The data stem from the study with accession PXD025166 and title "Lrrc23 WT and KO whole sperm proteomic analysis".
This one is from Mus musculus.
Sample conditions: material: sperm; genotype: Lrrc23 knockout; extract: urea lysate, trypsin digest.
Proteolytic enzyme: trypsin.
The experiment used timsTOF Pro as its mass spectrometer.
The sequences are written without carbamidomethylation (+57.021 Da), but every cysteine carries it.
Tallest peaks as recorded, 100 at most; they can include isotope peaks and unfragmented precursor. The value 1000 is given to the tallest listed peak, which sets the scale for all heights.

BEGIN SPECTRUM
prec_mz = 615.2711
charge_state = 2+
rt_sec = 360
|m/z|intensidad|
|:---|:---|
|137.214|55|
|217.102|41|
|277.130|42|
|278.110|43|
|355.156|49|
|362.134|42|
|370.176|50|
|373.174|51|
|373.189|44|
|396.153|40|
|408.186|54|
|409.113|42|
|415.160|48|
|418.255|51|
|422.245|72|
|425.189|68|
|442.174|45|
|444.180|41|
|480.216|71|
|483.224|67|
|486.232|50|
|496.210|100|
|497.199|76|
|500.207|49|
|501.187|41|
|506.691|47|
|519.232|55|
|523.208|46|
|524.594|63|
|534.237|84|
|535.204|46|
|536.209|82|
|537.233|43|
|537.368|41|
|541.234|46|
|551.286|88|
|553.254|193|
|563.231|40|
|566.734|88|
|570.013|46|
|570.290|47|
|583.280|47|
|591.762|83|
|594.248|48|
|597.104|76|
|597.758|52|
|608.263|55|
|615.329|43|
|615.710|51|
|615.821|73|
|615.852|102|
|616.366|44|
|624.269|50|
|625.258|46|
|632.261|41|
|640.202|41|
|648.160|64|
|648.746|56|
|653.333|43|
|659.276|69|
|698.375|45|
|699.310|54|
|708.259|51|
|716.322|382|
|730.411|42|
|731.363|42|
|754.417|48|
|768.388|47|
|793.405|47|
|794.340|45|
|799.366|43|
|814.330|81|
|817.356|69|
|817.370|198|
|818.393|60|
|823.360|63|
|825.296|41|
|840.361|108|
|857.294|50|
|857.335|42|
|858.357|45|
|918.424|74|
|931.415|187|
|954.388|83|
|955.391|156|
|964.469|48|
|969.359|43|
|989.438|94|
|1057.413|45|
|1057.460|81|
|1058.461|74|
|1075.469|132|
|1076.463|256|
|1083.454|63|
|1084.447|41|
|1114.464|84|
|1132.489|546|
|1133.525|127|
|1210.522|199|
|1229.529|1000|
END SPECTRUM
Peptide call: PGSGNTYYNEK - confident, 99%
Modifications: none; Elemental formula: C53H76N14O20; Theoretical neutral mass: 1228.5360 Da; Neutral mass: 1228.528 Da; Termini: one end was not made by the enzyme
Labelled peaks: 373.174 y3-NH3 | 396.153 b5-NH3 | 496.210 b6-H2O | 497.199 b6-NH3 | 553.254 y4 | 659.276 b7-H2O | 699.310 y5-NH3 | 716.322 y5 | 799.366 y6-H2O | 817.370 y6 | 840.361 b8 | 931.415 y7 | 954.388 b9 | 1057.460 y9-H2O | 1058.461 y9-H2O M+1 | 1075.469 y9 | 1083.454 b10 | 1114.464 y10-H2O | 1132.489 y10